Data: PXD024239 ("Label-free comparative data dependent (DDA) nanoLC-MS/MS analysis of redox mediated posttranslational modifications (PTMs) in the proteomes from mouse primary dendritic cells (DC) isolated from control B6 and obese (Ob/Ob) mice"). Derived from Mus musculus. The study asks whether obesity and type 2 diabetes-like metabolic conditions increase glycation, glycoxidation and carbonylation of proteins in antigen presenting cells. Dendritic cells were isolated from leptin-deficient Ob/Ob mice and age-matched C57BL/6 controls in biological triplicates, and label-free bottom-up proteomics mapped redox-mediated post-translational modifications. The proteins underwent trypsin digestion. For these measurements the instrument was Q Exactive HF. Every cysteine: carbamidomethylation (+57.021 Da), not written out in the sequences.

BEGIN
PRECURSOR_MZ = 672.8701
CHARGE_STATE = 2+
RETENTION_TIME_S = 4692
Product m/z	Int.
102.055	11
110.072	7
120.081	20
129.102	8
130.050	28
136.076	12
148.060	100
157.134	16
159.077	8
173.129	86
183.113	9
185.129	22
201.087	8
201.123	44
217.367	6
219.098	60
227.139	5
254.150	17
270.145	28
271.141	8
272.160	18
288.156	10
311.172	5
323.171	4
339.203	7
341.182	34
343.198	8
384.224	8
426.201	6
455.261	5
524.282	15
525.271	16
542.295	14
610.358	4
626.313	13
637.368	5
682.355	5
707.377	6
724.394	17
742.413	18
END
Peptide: SLSALGNVISALAE (strong, 85%)
Modifications: none
Precursor mass error: -3.0 ppm
Share of listed intensity explained: 79%
Cleavages seen: 5 of 13
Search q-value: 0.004
Measured neutral mass: 1343.726 Da
Stretches of unproven order: S1-L2, A4-V8, I9-L12
Fragment annotation:
y1 148.060
a2 173.129
y2 219.098
b2 201.123
b4-H2O 341.182
y1-H2O 130.050
b3-H2O 270.145
internal AL 185.129
internal LSA 272.160
b8 742.413
internal LSA-H2O 254.150
b8-H2O 724.394
internal AL-CO 157.134
b7-NH3 626.313
immonium E 102.055
b3 288.156
b2-H2O 183.113
y2-H2O 201.087
internal SALA 343.198
internal SA 159.077
internal LGNV 384.224
internal GNV 271.141